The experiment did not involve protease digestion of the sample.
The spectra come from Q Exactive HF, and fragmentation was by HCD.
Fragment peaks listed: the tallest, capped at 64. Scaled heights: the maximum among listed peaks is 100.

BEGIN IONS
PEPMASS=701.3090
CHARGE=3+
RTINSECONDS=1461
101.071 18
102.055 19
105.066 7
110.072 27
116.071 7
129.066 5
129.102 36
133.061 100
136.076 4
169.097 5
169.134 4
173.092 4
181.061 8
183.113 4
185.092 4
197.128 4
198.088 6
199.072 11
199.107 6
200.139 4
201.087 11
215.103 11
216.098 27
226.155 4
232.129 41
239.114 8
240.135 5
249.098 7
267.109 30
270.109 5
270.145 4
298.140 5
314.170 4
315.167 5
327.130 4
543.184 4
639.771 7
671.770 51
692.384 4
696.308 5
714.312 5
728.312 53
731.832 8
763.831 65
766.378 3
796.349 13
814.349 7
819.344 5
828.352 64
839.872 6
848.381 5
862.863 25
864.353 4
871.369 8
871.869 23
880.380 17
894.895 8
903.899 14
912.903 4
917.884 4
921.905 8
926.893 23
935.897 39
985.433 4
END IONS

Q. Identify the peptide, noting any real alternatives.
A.
- HEM(ox)EEAQERADIAESQVN 99%

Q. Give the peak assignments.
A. 101.071 immonium Q, 102.055 immonium E, 110.072 immonium H, 133.061 y1, 173.092 internal-EA-CO, 198.088 internal-SQ-H2O, 201.087 internal-EA, 215.103 y2-NH3, 216.098 internal-SQ, 232.129 y2, 239.114 a2, 249.098 b2-H2O, 267.109 b2, 314.170 internal-IAE, 315.167 internal-SQV, 543.184 b4, 671.770 b11^2, 728.312 b12^2, 763.831 b13^2, 819.344 b14-H2O^2, 828.352 b14^2, 862.863 b15-H2O^2, 871.869 b15^2, 926.893 b16-H2O^2, 935.897 b16^2, 985.433 b17^2